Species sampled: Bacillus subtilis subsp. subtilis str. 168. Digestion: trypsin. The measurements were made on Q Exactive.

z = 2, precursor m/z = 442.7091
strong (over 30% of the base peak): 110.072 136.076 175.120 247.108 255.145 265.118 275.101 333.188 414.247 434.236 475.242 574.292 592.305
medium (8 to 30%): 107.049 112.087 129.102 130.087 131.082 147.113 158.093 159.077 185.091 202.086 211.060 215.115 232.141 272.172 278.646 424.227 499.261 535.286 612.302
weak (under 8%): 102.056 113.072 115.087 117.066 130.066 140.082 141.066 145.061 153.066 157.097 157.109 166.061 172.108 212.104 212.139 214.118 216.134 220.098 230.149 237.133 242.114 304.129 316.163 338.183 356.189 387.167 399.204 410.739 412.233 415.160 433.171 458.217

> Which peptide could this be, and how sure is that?
EYGTTTGR
Certainty: very strong, 99%

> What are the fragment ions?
[(102.056, "a1"), (112.087, "imm R-NH3"), (131.082, "int GT-CO"), (136.076, "imm Y"), (141.066, "int GT-H2O"), (157.109, "y1-H2O"), (158.093, "y1-NH3"), (159.077, "int GT"), (175.120, "y1"), (215.115, "y2-NH3"), (232.141, "y2"), (265.118, "a2"), (275.101, "b2-H2O"), (316.163, "y3-NH3"), (333.188, "y3"), (433.171, "b4-H2O"), (434.236, "y4"), (535.286, "y5"), (574.292, "y6-H2O"), (592.305, "y6")]

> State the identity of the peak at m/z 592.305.
The ion y6 gives the peak at m/z 592.305; it corresponds to the last 6 residues (GTTTGR), charge 1+.

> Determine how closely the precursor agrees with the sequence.
A theoretical m/z of 442.7091 puts the error at +0.1 ppm.

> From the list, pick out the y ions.
y1, y2, y3, y4, y5 and y6.